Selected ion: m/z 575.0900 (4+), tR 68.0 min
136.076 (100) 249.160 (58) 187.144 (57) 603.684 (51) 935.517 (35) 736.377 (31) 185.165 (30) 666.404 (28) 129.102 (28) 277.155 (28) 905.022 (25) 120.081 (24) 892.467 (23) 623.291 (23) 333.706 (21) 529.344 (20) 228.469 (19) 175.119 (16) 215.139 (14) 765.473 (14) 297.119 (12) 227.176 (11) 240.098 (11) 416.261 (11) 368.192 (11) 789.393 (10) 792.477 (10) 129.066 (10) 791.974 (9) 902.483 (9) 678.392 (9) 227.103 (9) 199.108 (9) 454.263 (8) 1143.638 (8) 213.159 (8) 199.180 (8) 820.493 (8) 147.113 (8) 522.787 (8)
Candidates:
1. YLLVPEKVKDAYLVHLIQR (very high)
Formula: C109H177N27O27
Monoisotopic mass: 2296.3307 Da
Error: +0.1 ppm
Share of listed intensity explained: 58%
Cleavages seen: 9 of 18
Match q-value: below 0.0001
Assigned peaks:
136.076 imm(Y)
249.160 a2+
603.684 y15+++
185.165 int LV-CO
666.404 y5+
277.155 b2+
905.022 y15++
333.706 y5++
529.344 y4+
175.119 y1+
765.473 y6+
227.176 int LL
416.261 y3+
792.477 y13++ isotope
791.974 y13++
678.392 y11++
227.103 int PE
199.108 int PE-CO
454.263 int VPEK
213.159 int LV
199.180 int LL-CO

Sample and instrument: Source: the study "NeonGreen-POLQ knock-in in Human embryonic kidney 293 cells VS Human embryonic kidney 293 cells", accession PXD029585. Species of origin: Homo sapiens. Protease used: trypsin. Acquisition: HCD on Orbitrap Exploris 480.